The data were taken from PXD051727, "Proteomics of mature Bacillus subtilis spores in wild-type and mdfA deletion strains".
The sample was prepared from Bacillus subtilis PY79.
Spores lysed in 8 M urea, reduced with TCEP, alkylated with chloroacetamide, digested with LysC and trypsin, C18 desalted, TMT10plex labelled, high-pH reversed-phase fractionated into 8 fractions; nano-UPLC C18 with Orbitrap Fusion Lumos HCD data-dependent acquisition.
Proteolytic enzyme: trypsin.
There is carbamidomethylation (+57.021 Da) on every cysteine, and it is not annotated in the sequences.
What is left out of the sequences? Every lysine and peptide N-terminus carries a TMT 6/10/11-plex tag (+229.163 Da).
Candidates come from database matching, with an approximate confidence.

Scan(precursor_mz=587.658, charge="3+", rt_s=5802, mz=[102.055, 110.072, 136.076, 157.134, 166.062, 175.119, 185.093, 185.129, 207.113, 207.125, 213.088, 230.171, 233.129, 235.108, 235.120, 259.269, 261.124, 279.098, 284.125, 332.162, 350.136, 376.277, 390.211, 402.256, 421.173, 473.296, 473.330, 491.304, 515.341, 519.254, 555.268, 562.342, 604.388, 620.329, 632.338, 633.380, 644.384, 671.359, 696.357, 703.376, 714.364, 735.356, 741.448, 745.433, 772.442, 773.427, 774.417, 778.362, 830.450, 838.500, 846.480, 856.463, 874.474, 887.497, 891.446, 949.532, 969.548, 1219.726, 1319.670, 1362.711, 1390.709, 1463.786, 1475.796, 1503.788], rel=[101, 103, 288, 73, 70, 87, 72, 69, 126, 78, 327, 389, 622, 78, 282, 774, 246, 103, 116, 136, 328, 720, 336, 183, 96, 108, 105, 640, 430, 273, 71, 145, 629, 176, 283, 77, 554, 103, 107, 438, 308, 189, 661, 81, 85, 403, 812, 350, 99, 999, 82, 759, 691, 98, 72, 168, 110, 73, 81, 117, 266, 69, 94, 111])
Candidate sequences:
1. TALEETIAALEGGTR (secure, 99%)
Modified residues: only the fixed ones | Molecular formula: C72[13C]4H130N19[15N]O27 | Calculated mass: 1759.9519 Da | Share of listed intensity explained: 37% | Bonds covered: 11 of 14 | Source protein: Cystathionine beta-lyase MetC (metC, O31632) | Protein positions: 58-72 | Protein's organism: Bacillus subtilis | Order not shown by the fragments: T1-A2, G12-T14
Annotation: 102.055 imm E, 175.119 y1, 230.171 whole tag, 390.211 y4, 402.256 b2, 515.341 b3, 519.254 y5, 632.338 y6, 644.384 b4, 671.359 y13-H2O 2+, 703.376 y7, 745.433 a5, 773.427 b5, 774.417 y8, 846.480 a6, 856.463 b6-H2O, 874.474 b6, 887.497 y9, 969.548 b7-H2O